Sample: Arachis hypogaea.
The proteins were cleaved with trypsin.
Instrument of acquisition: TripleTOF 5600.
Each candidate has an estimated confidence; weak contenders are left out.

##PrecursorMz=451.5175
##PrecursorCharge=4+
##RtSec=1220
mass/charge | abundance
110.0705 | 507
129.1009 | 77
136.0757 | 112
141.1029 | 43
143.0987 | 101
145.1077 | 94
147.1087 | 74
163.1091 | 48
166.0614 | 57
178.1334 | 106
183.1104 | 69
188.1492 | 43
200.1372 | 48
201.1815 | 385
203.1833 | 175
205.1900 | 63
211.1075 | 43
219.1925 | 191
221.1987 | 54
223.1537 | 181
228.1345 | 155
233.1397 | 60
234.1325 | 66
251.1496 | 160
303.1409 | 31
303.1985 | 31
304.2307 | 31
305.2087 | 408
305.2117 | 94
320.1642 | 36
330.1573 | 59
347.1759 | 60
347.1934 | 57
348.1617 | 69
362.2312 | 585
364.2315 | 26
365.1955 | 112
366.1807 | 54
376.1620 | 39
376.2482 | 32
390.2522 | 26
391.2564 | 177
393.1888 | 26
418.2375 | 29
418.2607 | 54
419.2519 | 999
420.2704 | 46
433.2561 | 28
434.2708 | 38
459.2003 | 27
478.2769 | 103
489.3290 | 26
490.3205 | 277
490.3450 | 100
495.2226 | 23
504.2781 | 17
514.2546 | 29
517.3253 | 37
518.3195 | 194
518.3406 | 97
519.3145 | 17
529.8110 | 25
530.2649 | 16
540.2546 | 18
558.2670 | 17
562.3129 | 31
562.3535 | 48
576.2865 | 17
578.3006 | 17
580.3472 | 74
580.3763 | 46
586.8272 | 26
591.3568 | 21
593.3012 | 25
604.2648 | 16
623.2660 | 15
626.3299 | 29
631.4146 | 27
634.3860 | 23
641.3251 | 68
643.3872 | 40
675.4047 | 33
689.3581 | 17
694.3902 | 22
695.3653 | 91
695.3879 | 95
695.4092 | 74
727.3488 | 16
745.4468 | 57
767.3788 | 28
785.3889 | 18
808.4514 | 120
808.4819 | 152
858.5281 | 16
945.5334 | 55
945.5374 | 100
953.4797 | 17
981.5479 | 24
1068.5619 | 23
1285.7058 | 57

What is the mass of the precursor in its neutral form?
M = (m/z − 1.00728) × 4 = 1802.041 Da.

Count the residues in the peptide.
The peptide has 11 residues.

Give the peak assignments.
{"y3 +DEK[iTRAQ8plex]": 695.39, "y4 +I": 808.48, "y5 +H": 945.53, "y6^2 +I": 529.81, "y7^2 +N": 586.83, "y8^2 +L": 643.39, "b1 +[iTRAQ8plex]-G": 362.23, "b2 +G": 419.25, "b3 +V": 518.32, "b4 +L": 631.41, "b5 +N": 745.45, "b6 +I": 858.53, "y2-H2O": 562.35, "a2": 391.26, "a3": 490.32, "internal IHI": 364.23, "internal LNIH": 478.28, "imm(H)": 110.07, "tag ion": 305.21}

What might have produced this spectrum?
1) [iTRAQ8plex]-GGVLNIHIDEK[iTRAQ8plex], probability 99%

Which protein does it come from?
Isomerase (Ahy_A02g006096, A0A445E971), residues 550 to 560 (not unique: other genes encoding it, 1).